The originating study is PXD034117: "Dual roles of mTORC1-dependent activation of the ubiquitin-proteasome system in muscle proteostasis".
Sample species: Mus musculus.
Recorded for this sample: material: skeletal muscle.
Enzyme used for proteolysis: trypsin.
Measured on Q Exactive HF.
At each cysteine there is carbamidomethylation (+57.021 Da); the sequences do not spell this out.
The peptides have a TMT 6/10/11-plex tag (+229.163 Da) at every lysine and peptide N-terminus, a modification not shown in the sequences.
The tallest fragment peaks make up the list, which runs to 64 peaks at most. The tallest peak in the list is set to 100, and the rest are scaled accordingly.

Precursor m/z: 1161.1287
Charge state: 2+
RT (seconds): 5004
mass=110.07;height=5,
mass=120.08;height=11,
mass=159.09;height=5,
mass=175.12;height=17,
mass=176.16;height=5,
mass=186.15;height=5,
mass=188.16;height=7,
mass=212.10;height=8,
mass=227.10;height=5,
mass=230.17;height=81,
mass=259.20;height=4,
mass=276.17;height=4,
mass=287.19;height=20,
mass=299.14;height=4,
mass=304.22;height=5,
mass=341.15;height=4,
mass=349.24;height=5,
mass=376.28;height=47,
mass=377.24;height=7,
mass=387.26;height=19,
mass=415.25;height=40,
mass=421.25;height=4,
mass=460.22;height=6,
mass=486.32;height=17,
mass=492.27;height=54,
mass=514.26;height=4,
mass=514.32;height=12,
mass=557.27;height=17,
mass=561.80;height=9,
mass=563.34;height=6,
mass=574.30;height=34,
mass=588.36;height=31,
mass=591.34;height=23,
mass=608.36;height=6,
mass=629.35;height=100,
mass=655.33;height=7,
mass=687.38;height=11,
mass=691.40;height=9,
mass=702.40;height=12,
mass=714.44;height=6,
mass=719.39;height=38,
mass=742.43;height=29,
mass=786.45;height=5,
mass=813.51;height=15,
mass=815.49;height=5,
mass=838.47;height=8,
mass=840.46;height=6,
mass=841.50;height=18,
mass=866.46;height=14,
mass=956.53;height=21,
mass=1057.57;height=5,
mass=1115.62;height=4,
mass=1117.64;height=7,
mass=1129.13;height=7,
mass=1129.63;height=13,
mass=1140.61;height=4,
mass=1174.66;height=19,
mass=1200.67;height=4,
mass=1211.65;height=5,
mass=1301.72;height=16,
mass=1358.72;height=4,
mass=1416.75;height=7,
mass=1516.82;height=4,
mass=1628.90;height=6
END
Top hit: GQVDLVDTM[Oxidation]AFLVIPNSTR
Assignment confidence: confident, 99%
Runners-up: none
Modified residues: oxidation on M9 | Elemental formula: C99[13C]4H170N25[15N]O32S | Precursor error: +5.5 ppm | Explained intensity: 61% | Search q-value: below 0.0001 | Taxon: Mus musculus | Precursor neutral mass: 2320.243 Da
Identified fragments: F immonium (120.08); y1+ (175.12); int(PN) (212.10); intact tag (230.17); a1+ (259.20); y2+ (276.17); b1+ (287.19); int(PNS) (299.14); a2+ (387.26); b2+ (415.25); y4-NH3+ (460.22); a3+ (486.32); b3+ (514.32); y5-NH3+ (557.27); y5+ (574.30); b4+ (629.35); y6+ (687.38); a5+ (714.44); b5+ (742.43); y7+ (786.45); a6+ (813.51); b6+ (841.50); b7+ (956.53); b8+ (1057.57); y10+ (1117.64); precursor-CH4SO++ (1129.13); precursor-CH4SO++ 13C (1129.63); b9-CH4SO+ (1140.61); y11-CH4SO+ (1200.67); b10-CH4SO+ (1211.65); y12-CH4SO+ (1301.72); b11-CH4SO+ (1358.72); y13-CH4SO+ (1416.75); y15-CH4SO+ (1628.90)
Probable co-eluting peptide: FDVQFPENNWINPDK, 2+, precursor 1161.11. Ions: y1+ (376.28); b2+ (492.27); y3+ (588.36); b3+ (591.34); y4+ (702.40); b4+ (719.39); y5+ (815.49); b5+ (866.46)